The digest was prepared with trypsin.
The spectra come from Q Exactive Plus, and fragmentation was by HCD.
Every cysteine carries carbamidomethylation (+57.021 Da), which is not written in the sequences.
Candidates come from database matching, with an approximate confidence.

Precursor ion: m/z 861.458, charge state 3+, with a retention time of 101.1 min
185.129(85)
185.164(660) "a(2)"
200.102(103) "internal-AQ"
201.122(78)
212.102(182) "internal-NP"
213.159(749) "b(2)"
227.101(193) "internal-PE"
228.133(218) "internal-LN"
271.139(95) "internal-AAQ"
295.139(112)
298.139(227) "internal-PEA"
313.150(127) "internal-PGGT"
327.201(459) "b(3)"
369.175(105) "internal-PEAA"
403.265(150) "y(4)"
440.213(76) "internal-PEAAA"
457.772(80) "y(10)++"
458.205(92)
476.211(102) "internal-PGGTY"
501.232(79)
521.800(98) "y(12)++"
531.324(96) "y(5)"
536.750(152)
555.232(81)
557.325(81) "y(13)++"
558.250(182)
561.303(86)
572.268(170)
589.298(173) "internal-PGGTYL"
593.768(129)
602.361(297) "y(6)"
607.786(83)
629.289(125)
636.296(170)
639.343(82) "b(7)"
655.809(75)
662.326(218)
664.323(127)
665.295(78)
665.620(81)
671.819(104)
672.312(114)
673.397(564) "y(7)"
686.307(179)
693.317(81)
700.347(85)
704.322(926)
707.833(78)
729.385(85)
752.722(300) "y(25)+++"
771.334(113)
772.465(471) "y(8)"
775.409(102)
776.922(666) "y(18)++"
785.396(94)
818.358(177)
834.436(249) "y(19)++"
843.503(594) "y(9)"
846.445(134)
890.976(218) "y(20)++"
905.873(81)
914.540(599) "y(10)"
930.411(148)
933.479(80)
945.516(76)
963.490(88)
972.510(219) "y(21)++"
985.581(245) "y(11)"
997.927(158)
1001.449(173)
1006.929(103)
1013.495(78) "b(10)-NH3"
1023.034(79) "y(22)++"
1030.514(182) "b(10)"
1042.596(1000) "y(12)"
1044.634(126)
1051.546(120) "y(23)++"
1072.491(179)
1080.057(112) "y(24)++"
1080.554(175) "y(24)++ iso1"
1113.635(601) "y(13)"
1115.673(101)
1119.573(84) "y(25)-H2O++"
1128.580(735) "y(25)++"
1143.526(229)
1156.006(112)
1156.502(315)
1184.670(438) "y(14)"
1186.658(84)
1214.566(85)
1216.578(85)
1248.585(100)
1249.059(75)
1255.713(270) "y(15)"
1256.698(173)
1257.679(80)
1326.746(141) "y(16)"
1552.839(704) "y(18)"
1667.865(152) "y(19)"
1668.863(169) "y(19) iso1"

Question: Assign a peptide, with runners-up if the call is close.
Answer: VLNPGGTYLDPEAAAAGAAAVAAQGAKK
Conf.: firm, 99%
Alternatives: none